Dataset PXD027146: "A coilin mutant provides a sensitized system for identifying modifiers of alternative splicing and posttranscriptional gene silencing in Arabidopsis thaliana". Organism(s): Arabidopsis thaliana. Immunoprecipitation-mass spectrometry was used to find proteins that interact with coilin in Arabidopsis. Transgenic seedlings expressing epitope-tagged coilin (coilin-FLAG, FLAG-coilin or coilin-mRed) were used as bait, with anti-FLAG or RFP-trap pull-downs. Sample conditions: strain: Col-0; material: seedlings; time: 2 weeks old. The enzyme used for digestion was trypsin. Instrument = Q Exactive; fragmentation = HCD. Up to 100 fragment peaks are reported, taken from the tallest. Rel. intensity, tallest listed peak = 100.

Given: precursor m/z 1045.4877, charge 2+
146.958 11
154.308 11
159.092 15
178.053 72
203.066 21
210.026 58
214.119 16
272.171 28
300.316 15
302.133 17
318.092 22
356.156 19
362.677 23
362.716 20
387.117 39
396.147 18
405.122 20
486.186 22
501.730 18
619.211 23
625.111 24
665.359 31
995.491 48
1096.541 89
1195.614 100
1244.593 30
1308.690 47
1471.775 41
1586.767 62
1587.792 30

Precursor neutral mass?
Result 2088.961 Da; calc: (m/z − 1.00728) × 2.

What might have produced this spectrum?
  SDDSVDYIVTGSWGDKAFK (99%)

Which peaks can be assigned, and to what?
665.359 is y6, 995.491 is y9, 1096.541 is y10, 1195.614 is y11, 1308.690 is y12, 1471.775 is y13, 1586.767 is y14, 203.066 is b2, 318.092 is b3, 405.122 is b4, 619.211 is b6, 387.117 is b4-H2O, 486.186 is b5-H2O, 302.133 is DSV internal, 159.092 is Imm-W

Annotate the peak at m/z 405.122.
That peak, m/z 405.122, is b4: the first 4 residues (SDDS), charge 1+.

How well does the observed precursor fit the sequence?
Theory gives m/z 1045.4893; the error is then -1.5 ppm.

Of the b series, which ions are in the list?
b2, b3, b4 and b6.